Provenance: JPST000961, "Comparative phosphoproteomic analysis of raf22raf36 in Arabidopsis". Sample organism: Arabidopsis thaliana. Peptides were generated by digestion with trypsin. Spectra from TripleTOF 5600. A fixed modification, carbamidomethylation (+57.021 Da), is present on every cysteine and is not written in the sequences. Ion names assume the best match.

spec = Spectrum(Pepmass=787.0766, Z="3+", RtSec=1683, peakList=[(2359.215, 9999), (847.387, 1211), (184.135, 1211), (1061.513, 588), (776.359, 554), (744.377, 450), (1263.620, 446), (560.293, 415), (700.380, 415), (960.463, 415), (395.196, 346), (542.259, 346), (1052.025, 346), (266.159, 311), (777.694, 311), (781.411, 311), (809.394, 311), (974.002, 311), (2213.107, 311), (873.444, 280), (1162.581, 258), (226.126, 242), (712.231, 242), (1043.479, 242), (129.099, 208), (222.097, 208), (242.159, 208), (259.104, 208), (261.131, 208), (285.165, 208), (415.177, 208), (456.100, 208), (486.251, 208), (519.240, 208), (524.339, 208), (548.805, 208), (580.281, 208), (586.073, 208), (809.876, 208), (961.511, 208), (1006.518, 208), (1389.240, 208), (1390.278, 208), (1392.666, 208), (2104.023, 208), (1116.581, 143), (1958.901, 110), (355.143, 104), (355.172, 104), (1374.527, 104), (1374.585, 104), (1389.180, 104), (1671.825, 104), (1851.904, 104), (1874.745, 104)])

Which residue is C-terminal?
That is lysine (K).

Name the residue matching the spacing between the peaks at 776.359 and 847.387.
The difference is 71.028, which corresponds to alanine (A), residue mass 71.037.

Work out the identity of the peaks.
560.293 = y4, 776.359 = y6, 847.387 = y7, 960.463 = y8, 1061.513 = y9, 1162.581 = y10, 1263.620 = y11, 1392.666 = y12, 809.394 = y14(2+), 873.444 = y15(2+), 1052.025 = y18(2+), 744.377 = y19(3+), 548.805 = b9(2+), 700.380 = b12(2+), 974.002 = b17(2+), 2213.107 = b19, 395.196 = y3-H2O, 781.411 = precursor-NH3(3+), 2359.215 = precursor

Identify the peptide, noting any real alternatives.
{"KKEEVKPQETTTLASEFEHK": "near certain"}